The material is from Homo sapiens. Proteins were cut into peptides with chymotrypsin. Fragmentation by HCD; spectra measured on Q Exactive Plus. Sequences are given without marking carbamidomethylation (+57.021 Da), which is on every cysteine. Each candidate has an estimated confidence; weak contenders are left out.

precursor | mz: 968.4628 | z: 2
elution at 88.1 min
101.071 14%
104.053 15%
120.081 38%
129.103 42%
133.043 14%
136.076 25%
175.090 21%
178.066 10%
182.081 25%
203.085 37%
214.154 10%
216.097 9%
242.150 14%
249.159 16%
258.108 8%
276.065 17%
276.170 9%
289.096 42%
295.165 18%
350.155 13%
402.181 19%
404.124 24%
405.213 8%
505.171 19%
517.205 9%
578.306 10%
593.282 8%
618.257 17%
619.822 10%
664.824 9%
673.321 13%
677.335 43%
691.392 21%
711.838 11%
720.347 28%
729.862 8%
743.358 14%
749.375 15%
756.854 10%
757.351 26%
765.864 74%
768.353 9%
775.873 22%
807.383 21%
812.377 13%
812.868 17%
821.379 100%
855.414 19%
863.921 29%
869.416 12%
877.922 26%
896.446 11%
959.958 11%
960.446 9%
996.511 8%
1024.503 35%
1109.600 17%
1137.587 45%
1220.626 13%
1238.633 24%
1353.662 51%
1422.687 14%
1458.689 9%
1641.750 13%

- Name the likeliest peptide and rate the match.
  MAFKDRFQLTDCQIY
Est. probability: 0.99
Not ruled out: none

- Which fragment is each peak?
  821.379 [b(13)(2+)]; 1353.662 [b(11)]; 1137.587 [b(9)]; 677.335 [b(11)(2+)]; 289.096 [CQ internal]; 120.081 [F immonium]; 203.085 [b(2)]; 1024.503 [b(8)]; 757.351 [b(12)(2+)]; 877.922 [b(14)(2+)]; 182.081 [y(1)]; 136.076 [Y immonium]; 1238.633 [b(10)]; 404.124 [DCQ internal]; 175.090 [a(2)]; 402.181 [CQI internal]; 505.171 [TDCQ internal]; 295.165 [y(2)]; 812.868 [b(13)-17(2+)]; 1109.600 [a(9)]; 276.065 [DC internal]; 749.375 [b(6)]; 104.053 [M immonium]; 133.043 [C(cam) immonium]; 242.150 [QL internal]; 101.071 [Q immonium]; 350.155 [b(3)]; 812.377 [b(13)-18(2+)]; 1641.750 [b(13)]; 1220.626 [b(10)-18]; 869.416 [b(14)-17(2+)]; 896.446 [b(7)]; 214.154 [QL-28 internal]; 619.822 [b(10)(2+)]; 276.170 [FK internal]; 517.205 [DCQI internal]; 996.511 [a(8)]; 593.282 [b(5)]; 405.213 [y(3)-18]